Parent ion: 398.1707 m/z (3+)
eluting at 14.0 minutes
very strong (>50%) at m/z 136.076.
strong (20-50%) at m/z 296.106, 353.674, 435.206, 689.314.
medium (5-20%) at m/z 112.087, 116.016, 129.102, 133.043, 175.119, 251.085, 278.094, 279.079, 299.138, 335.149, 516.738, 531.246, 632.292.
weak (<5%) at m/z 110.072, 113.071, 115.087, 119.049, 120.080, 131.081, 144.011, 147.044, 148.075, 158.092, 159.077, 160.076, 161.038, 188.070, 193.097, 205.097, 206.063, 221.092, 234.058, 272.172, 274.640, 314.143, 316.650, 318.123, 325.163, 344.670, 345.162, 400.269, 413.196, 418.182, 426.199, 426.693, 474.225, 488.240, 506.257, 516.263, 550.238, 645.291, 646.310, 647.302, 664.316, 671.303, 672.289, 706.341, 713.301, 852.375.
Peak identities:
- 112.087: imm R-NH3
- 131.081: int(GT-CO)
- 133.043: a1
- 136.076: imm Y
- 158.092: y1-NH3
- 159.077: int(GT)
- 175.119: y1
- 193.097: int(YG-CO)
- 221.092: int(YG)
- 274.640: y4²⁺
- 296.106: a2
- 316.650: y5-NH3²⁺
- 318.123: y2-NH3
- 325.163: y5²⁺
- 335.149: y2
- 344.670: y6-H2O²⁺
- 345.162: y6-NH3²⁺
- 353.674: y6²⁺
- 426.199: y7-H2O²⁺
- 426.693: y7-NH3²⁺
- 435.206: y7²⁺
- 474.225: y3-NH3
- 516.738: y8²⁺
- 531.246: y4-NH3
- 632.292: y5-NH3
- 689.314: y6-NH3
- 706.341: y6
- 852.375: y7-NH3
Putative peptide: C(cam)YYGTGRC(cam)R
Estimated probability: 0.99
Calculated mass: 1191.4913 Da
Precursor mass error: -0.9 ppm
Explained intensity: 71%
Neutral mass: 1191.490 Da
Order not fixed by the main ion series: G6-R7

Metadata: Conditions of this sample: run type: standard. Ions fragmented via HCD. The peptides are synthetic standards.